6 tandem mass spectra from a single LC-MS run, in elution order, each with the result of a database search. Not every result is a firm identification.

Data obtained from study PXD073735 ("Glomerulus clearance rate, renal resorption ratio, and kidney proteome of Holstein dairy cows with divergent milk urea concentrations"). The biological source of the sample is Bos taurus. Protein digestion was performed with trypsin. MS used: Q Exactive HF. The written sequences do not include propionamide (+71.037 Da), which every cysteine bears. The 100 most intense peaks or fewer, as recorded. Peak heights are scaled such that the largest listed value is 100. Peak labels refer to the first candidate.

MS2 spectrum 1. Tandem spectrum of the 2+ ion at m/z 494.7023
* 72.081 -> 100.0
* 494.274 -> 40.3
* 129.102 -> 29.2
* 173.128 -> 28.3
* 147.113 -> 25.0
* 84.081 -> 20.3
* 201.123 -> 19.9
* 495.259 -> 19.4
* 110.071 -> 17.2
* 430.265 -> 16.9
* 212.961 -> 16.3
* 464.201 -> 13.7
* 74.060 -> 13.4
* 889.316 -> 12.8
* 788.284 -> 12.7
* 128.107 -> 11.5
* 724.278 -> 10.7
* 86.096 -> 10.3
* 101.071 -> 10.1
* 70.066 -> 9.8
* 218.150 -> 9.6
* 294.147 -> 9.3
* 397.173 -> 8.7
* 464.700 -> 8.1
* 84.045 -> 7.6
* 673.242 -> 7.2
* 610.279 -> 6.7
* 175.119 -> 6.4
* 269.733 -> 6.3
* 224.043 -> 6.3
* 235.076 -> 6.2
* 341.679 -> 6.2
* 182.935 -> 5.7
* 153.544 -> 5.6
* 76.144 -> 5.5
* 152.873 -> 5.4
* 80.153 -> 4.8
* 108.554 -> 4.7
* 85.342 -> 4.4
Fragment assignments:
mz,ion
72.081,immonium V
74.060,immonium T
84.045,immonium E-H2O
84.081,immonium K-NH3
129.102,y1-H2O
147.113,y1
173.128,a2
201.123,b2
235.076,SM(ox) internal
294.147,y2
673.242,y5
724.278,y6-CH4SO
788.284,y6
889.316,y7
Proposed sequence: VTDM(diox)ESM(ox)K (85%)
Monoisotopic mass: 987.3889 Da

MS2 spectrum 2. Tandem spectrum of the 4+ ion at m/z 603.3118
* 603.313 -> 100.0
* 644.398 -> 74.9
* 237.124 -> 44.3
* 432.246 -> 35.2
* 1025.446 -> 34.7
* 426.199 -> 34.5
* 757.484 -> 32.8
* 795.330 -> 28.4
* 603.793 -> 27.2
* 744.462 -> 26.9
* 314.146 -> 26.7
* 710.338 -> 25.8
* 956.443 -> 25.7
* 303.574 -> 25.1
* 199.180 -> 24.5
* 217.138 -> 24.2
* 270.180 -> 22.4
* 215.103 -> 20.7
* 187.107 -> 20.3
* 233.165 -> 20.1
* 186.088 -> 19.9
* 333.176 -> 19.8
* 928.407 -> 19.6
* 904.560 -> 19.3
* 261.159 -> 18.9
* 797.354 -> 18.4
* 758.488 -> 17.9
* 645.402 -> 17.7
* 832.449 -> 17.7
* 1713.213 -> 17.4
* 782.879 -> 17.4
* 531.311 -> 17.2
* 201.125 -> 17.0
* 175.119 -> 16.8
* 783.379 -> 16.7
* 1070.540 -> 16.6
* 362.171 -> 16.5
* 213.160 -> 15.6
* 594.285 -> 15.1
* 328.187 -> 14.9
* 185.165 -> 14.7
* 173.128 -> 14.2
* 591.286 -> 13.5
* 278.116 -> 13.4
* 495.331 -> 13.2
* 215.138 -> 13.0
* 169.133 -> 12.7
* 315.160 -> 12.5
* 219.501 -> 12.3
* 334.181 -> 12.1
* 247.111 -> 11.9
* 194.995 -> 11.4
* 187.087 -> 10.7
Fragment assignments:
mz,ion
175.119,y1
270.180,b3
710.338,y12(2+)
797.354,y6
928.407,y7
1025.446,y8
1070.540,y19(2+)
Proposed sequence: GVIVPAQEVPPPTVPMDYSWAR with an M+1 precursor (90%)
Monoisotopic mass: 2408.2199 Da

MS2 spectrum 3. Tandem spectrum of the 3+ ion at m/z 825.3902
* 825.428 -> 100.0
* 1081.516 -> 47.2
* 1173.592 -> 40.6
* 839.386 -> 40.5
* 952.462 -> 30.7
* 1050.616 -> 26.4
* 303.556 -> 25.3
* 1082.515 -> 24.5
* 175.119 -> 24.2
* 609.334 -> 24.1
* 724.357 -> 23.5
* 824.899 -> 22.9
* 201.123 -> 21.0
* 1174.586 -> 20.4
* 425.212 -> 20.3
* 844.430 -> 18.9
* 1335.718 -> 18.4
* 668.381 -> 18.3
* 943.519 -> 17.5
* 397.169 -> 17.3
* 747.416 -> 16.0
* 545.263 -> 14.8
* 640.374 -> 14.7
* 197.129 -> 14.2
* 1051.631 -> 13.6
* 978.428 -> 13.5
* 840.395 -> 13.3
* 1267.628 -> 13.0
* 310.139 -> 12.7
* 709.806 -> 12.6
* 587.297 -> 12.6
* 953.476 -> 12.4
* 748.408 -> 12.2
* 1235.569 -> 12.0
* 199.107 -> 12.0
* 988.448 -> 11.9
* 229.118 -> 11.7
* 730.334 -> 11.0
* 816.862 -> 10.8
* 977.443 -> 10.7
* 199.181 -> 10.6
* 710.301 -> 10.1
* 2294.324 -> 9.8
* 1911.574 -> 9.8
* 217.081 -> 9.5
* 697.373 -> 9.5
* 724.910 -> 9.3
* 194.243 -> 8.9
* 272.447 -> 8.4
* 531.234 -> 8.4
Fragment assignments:
mz,ion
175.119,y1
425.212,y3
609.334,y5
724.357,y6
839.386,y7
840.395,y7 13C
952.462,y8
1081.516,y9
1082.515,y9 13C
1267.628,y11
Proposed sequence: ANTNFSIMPTESVEIDDALYSR with an M+1 precursor (85%)
Monoisotopic mass: 2472.1479 Da

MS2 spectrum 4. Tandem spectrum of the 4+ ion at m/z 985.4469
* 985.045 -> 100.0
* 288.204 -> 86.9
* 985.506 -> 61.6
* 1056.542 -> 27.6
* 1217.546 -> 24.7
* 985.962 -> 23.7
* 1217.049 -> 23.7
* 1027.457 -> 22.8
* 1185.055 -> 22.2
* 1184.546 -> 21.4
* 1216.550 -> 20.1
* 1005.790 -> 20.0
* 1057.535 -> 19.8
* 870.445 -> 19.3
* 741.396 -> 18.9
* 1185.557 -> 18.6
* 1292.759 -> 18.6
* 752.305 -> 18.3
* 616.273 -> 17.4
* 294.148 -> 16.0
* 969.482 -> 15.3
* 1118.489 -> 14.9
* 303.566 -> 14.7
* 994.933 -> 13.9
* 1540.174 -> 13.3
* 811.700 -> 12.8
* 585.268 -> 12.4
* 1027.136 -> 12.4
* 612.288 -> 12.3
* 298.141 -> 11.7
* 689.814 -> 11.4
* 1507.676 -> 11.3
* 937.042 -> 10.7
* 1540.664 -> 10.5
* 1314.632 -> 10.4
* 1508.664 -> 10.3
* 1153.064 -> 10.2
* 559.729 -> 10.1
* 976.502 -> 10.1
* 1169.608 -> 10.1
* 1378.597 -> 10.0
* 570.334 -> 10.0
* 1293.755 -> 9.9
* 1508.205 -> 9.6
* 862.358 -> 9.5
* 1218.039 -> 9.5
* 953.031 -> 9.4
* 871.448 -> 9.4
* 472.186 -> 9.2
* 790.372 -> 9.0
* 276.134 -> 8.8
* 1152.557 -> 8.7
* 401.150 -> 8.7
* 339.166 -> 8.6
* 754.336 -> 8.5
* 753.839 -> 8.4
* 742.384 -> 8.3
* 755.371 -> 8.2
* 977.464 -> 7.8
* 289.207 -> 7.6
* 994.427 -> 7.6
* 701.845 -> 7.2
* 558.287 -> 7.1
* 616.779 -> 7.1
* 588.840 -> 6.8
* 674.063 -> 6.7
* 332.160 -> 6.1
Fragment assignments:
mz,ion
616.273,y9(2+)
616.779,y9(2+) 13C
689.814,y10(2+)
754.336,y11(2+)
755.371,y6
870.445,b9
871.448,b9 13C
1216.550,b23(2+)
1217.049,b23(2+) 13C
1217.546,b23(2+) 13C2
1218.039,b23(2+) 13C3
1378.597,y10
1507.676,y11
Proposed sequence: APSDNGSKIQSFILEWDEGKGN(deam)GEFCQCYM(ox)GLQK (45%); or APSDN(deam)GSKIQSFILEWDEGKGNGEFCQCYM(ox)GLQK (5%)

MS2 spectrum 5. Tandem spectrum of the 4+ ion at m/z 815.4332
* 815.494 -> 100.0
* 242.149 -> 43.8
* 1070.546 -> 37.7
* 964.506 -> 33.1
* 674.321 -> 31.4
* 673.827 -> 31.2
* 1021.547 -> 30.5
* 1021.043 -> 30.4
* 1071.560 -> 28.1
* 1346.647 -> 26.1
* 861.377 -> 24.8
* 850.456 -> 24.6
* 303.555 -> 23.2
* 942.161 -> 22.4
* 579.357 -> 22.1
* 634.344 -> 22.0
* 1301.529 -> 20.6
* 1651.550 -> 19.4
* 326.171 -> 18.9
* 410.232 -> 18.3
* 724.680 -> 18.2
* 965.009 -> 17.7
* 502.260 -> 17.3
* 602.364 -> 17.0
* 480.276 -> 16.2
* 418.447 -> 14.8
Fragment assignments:
mz,ion
242.149,b2
410.232,b4-H2O
480.276,y4
579.357,y5
850.456,y8
964.506,b16(2+)
965.009,b16(2+) 13C
1021.043,b17(2+)
1021.547,b17(2+) 13C
1070.546,y10
Proposed sequence: IQVSVEVEKPREELYQLFGYGDVVFVSK with an M+1 precursor (90%)
Monoisotopic mass: 3256.7020 Da

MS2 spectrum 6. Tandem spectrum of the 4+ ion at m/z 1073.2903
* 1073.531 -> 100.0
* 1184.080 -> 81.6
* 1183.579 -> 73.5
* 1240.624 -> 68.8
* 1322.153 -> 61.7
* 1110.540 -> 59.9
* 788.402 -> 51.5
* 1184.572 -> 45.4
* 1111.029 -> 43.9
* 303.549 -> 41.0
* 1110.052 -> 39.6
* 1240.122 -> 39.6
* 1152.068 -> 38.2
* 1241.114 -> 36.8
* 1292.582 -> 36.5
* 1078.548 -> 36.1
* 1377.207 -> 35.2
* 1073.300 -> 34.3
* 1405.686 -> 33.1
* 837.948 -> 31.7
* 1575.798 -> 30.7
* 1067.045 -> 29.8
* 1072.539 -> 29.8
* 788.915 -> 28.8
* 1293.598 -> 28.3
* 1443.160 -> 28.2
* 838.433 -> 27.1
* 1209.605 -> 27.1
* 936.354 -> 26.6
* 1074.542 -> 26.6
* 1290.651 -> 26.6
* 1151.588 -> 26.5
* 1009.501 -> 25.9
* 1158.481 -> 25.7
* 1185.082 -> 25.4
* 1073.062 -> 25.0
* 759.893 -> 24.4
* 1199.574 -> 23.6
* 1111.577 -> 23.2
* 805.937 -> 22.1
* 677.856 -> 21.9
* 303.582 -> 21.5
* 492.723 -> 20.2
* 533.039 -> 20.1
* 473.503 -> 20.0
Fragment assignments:
mz,ion
788.402,y14(2+)
805.937,y15-CH4SO(2+)
837.948,y15(2+)
1009.501,y18(2+)
1110.052,y20(2+)
1151.588,b31(3+)
1183.579,y21(2+)
1184.080,y21(2+) 13C
1184.572,y21(2+) 13C2
1185.082,y21(2+) 13C3
1240.122,y22(2+)
1240.624,y22(2+) 13C
1292.582,b12
1405.686,b13
1575.798,y14
Proposed sequence: FEITSTGDQALEILQYLFSNDLDVPVGHIVHTGM(ox)LNER with an M+2 precursor (55%)